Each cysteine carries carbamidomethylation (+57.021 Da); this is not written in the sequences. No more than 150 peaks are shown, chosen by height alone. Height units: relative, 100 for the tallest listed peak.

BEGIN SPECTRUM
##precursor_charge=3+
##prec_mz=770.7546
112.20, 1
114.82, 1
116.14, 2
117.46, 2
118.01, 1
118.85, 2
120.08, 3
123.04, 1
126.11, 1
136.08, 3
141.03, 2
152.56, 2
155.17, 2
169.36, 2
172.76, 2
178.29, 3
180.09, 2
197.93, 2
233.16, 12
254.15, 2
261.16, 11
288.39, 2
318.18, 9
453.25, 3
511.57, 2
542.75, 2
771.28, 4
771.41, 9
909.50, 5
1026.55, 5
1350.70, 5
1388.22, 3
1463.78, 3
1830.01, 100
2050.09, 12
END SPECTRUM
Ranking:
  IFGYPVGIIGNNGVLFSESAKK	highly likely
Modified residues: none; Theoretical neutral mass: 2309.2420 Da; Explained intensity: 73%; Bonds covered: 6 of 21; Measured neutral mass: 2309.242 Da; Order not shown by the fragments: I1-F2, P5-I8, G10-V14, L15-K22
Peak labels: 120.08: imm. F | 136.08: imm. Y | 233.16: a2 | 254.15: int(PVG) | 261.16: b2 | 318.18: b3 | 909.50: y8 | 1350.70: y13 | 1463.78: y14 | 1830.01: y18 | 2050.09: y20

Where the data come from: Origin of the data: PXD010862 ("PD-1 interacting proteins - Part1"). This one is from Mus musculus. Experimental condition: material: CD4+ effector T cells; extract: Strep-Tactin affinity purification of PD-1 complexes. Proteins were digested with trypsin. Which instrument? Orbitrap Fusion Lumos. Fragment m/z values are singly charged equivalents where a charge could be assigned, and as recorded otherwise.